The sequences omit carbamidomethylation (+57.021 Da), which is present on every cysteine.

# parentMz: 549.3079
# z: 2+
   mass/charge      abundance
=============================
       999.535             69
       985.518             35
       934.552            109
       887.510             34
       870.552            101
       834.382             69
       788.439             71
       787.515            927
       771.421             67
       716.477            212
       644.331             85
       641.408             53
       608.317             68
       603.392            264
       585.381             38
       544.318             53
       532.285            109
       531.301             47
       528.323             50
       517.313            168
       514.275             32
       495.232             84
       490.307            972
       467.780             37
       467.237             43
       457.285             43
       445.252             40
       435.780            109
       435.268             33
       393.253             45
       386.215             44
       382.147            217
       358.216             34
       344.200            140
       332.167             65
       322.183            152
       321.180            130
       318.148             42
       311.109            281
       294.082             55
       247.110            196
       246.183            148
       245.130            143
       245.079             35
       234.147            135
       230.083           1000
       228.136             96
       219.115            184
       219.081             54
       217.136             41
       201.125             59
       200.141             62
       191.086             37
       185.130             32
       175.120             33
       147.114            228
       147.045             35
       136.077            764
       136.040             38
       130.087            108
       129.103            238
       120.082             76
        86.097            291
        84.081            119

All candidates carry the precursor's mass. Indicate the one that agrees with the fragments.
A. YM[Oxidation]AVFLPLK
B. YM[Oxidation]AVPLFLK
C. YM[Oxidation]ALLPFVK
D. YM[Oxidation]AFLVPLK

C, sequence YM[Oxidation]ALLPFVK. Matching the b and y ions to the spectrum gives 7 for A, 7 for B, 13 for C and 7 for D.

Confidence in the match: 0.99
Annotation:
- 147.114: y1 +K
- 246.183: y2 +V
- 393.253: y3 +F
- 490.307: y4 +P
- 603.392: y5 +L
- 716.477: y6 +L
- 787.515: y7 +A
- 934.552: y8 +M[Oxidation]
- 467.780: y8(2+)
- 311.109: b2 +YM[Oxidation]
- 382.147: b3 +A
- 495.232: b4 +L
- 608.317: b5 +L
- 129.103: y1-H2O
- 130.087: y1-NH3
- 870.552: y8-CH4SO
- 435.780: y8-CH4SO(2+)
- 247.110: b2-CH4SO
- 318.148: b3-CH4SO
- 544.318: b5-CH4SO
- 788.439: b7-CH4SO
- 887.510: b8-CH4SO
- 467.237: a4
- 517.313: p-CH4SO(2+)
- 185.130: AL internal
- 191.086: M[Oxidation]A-CO internal
- 217.136: PF-CO internal
- 219.081: M[Oxidation]A internal
- 245.130: PF internal
- 332.167: M[Oxidation]AL internal
- 344.200: PFV internal
- 358.216: LPF internal
- 445.252: M[Oxidation]ALL internal
- 457.285: LPFV internal
- 84.081: imm K-NH3
- 86.097: imm L/I
- 120.082: imm F
- 136.077: imm Y